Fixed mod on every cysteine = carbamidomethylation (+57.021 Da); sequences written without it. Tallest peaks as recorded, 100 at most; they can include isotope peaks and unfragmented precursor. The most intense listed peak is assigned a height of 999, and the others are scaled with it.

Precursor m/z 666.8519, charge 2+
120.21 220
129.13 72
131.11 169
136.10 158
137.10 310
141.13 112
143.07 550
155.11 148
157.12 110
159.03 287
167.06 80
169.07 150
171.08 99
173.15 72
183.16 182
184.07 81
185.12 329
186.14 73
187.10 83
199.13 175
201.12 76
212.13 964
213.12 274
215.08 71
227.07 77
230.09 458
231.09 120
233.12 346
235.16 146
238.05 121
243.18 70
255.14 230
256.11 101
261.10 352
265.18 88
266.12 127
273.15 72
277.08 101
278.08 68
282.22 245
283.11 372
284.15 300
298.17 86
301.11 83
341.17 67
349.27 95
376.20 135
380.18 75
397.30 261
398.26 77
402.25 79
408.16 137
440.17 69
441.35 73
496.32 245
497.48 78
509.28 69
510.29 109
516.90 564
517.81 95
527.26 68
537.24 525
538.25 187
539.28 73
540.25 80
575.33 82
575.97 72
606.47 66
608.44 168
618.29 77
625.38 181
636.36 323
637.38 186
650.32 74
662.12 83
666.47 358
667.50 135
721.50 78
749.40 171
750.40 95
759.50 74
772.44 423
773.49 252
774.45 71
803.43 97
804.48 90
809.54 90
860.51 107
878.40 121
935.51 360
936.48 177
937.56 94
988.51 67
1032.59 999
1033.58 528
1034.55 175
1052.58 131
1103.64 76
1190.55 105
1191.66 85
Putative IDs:
1. AASAPYFEVLEK[Label:13C(6)15N(2)] - 0.99
Modifications: a heavy SILAC label on K12; Theoretical neutral mass: 1331.6853 Da; Mass error: +3.0 ppm; Backbone bonds with an ion: 9 of 11; Order not fixed by the main ion series: L10-E11
Identified fragments: 1032.59 (y8) | 212.13 (b3-H2O) | 516.90 (y8++) | 143.07 (b2) | 1033.58 (y8 iso1) | 230.09 (b3) | 772.44 (y6) | 283.11 (b4-H2O) | 935.51 (y7) | 137.10 (y1-H2O) | 397.30 (y3) | 773.49 (y6 iso1) | 496.32 (y4) | 120.21 (immonium F) | 625.38 (y5) | 136.10 (immonium Y) | 155.11 (y1) | 266.12 (y2-H2O) | 1190.55 (y10) | 1191.66 (y10 iso1) | 301.11 (b4) | 497.48 (y4 iso1) | 1103.64 (y9) | 380.18 (b5-H2O) | 273.15 (a4)

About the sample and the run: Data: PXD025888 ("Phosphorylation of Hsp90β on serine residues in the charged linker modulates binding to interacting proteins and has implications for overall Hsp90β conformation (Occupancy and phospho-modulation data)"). Source organism: Homo sapiens. Run on Orbitrap Fusion. Fragment m/z values are accurate only to about 0.5.